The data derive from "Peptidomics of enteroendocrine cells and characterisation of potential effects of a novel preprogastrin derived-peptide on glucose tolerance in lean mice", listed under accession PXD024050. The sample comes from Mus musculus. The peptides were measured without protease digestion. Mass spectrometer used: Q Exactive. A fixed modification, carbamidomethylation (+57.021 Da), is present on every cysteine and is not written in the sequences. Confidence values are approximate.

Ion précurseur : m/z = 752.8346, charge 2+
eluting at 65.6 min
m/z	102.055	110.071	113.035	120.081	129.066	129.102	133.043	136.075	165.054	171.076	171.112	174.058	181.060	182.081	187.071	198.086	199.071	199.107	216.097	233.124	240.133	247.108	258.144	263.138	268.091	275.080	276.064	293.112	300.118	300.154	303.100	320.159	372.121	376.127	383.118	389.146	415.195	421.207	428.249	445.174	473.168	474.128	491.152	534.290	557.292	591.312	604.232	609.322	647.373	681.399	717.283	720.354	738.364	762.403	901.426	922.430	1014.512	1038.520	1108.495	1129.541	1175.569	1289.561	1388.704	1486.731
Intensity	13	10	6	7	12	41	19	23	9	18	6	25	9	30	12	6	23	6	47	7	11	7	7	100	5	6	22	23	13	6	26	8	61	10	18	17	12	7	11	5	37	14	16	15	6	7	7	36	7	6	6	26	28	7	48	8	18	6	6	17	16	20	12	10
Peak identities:
182.081 → y(1) +Y
609.322 → y(5)
738.364 → y(6) +E
901.426 → y(7) +Y
1014.512 → y(8) +L
1129.541 → y(9) +D
1289.561 → y(10) +C
216.097 → b(2) +TN
376.127 → b(3) +C
491.152 → b(4) +D
604.232 → b(5) +L
293.112 → y(2)-H2O
591.312 → y(5)-H2O
720.354 → y(6)-H2O
198.086 → b(2)-H2O
199.071 → b(2)-NH3
474.128 → b(4)-NH3
300.154 → internal LGE
389.146 → internal CDL
421.207 → internal YEK
428.249 → internal EKLG
534.290 → internal LYEK
102.055 → Imm-E
133.043 → Imm-C(cam)
136.075 → Imm-Y
Assignment: TNCDLYEKLGEY (prob. 0.99)
Elemental formula: C65H97N15O24S
Precursor mass error: -0.3 ppm
Matched intensity: 45%
Bond coverage: 7 of 11
From protein: Albumin (Alb, P07724)
Protein's organism: Mus musculus
Precursor neutral mass: 1503.655 Da
Order not shown by the fragments: T1-N2, K8-E11